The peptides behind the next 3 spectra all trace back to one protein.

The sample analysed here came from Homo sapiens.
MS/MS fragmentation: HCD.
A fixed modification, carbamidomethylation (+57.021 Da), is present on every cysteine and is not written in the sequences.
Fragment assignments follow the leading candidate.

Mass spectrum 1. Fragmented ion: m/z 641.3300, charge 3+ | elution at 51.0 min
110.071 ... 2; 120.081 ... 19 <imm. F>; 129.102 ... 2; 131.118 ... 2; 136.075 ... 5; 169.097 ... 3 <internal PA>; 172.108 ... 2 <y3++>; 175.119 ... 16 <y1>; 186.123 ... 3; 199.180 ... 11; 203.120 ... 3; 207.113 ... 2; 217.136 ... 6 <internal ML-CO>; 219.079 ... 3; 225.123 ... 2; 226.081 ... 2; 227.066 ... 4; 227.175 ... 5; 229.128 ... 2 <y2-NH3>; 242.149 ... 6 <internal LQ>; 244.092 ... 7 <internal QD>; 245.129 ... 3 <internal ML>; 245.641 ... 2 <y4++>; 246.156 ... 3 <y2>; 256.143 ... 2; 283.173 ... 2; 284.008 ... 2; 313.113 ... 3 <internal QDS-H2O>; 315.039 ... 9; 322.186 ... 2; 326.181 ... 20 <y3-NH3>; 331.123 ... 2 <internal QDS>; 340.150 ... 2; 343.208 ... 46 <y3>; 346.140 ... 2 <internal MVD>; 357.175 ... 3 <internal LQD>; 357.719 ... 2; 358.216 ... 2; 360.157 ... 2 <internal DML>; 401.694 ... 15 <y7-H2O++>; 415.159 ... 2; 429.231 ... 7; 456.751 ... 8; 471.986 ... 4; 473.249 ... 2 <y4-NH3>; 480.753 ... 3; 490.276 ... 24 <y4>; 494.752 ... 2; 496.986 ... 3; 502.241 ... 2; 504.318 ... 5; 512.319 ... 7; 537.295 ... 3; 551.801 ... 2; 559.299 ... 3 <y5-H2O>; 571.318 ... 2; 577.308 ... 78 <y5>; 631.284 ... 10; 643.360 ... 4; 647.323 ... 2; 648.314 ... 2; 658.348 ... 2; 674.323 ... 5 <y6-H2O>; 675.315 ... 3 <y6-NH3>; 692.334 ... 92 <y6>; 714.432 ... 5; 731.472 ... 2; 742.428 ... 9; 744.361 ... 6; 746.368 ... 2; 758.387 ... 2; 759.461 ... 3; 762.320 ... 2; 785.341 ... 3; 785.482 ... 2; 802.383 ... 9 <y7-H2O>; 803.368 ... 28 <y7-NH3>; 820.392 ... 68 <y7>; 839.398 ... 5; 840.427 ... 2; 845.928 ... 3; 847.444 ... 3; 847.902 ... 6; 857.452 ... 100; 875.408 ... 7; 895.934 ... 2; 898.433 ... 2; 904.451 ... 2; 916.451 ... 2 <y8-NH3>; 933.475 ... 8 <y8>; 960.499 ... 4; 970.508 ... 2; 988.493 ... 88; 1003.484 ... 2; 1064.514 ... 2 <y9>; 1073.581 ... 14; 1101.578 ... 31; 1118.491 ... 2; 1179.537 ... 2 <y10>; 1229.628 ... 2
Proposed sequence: DLRKMVDMLQDSFPAR - probable, 90%

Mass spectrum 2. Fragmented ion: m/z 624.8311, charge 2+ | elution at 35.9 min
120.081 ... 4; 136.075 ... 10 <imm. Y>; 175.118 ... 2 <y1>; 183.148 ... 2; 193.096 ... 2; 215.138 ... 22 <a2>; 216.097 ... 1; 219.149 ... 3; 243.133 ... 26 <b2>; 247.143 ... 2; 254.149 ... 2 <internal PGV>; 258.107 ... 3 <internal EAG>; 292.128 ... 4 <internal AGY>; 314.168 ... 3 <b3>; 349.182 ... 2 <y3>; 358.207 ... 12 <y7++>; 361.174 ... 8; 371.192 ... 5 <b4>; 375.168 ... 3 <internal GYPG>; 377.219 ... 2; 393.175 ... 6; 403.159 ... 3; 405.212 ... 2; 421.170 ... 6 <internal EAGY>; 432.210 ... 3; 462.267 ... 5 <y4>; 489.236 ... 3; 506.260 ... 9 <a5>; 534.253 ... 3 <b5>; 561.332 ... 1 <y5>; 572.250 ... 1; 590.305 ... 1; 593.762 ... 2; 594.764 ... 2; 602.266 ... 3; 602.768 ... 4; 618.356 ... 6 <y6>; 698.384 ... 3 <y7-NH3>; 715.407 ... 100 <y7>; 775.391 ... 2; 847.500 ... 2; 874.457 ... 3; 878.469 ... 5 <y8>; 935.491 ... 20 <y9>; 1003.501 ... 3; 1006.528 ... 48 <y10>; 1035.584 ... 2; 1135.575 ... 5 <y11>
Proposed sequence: IEAGYPGVLSSR - confident, 99%

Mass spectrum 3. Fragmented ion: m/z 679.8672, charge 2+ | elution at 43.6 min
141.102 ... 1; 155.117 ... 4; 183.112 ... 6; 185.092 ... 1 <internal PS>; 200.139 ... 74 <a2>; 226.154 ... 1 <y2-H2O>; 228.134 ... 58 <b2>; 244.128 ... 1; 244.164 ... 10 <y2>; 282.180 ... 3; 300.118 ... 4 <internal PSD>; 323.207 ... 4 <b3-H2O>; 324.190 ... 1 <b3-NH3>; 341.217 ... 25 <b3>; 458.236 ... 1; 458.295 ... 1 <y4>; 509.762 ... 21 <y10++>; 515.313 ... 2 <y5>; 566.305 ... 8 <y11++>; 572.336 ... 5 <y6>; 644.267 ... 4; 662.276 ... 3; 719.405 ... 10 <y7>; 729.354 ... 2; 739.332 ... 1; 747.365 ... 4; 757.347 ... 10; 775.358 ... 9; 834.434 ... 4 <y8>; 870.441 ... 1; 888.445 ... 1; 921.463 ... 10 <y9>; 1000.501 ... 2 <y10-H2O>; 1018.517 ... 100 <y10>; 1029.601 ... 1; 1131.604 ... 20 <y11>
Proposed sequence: NILPSDFGGTLPK - confident, 99%

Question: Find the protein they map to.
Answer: Retinaldehyde-binding protein 1 (RLBP1, P12271).

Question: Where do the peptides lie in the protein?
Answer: IEAGYPGVLSSR (140-151), DLRKMVDMLQDSFPAR (219-234), NILPSDFGGTLPK (283-295).

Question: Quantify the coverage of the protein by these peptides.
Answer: The coverage comes to 41 of 317 residues, or 13%.